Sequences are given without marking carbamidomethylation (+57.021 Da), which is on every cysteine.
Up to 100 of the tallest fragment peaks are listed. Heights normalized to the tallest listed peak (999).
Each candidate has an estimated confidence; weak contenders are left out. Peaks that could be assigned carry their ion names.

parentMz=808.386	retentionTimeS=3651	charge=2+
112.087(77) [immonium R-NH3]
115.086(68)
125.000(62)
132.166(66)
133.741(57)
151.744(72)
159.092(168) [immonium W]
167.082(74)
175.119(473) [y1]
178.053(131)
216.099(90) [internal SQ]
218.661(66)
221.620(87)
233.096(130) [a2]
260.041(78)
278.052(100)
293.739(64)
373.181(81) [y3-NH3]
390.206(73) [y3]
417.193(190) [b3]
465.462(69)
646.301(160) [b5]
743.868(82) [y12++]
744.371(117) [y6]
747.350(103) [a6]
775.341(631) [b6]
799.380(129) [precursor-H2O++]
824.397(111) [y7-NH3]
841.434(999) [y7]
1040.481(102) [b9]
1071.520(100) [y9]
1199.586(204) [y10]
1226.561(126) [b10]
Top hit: EMRQTEPPAWSQR - very high
Modified residues: none | Formula: C68H106N22O22S | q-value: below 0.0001 | Protein match: A-kinase anchor protein 7-like phosphoesterase domain-containing protein (LtaPh_3207000, A0A640KNW8) | Taxon: Leishmania tarentolae | Precursor neutral mass: 1614.757 Da | Order not fixed by the main ion series: M2-R3, P8-A9, S11-Q12

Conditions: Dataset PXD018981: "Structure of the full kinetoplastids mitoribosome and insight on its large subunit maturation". The study's record names Leishmania tarentolae and Trypanosoma cruzi cruzi. enzyme=trypsin. The experiment used Q Exactive as its mass spectrometer.